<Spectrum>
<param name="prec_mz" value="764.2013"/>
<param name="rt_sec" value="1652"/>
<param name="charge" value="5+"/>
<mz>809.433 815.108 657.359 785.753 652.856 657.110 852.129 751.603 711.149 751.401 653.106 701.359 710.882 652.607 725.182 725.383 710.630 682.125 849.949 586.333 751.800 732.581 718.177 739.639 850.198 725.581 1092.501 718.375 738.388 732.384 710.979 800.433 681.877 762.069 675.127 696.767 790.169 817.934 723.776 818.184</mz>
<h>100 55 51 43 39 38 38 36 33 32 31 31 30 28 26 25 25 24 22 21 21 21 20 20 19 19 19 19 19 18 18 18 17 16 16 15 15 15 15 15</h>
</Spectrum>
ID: RVKSDDLERKLETARQESAAAAKAVDDANKQM(ox)AAL selected as M+1
Probability: 0.60
Ion assignments: [(809.433, "b22^3+"), (785.753, "b21^3+"), (852.129, "b23^3+"), (701.359, "b6"), (586.333, "b5"), (1092.501, "y10"), (738.388, "b19^3+"), (762.069, "b20^3+")]

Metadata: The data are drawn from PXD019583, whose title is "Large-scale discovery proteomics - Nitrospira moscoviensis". Biological source: Nitrospira moscoviensis. The proteins were cleaved with chymotrypsin. Tandem mass spectra were obtained on Q Exactive.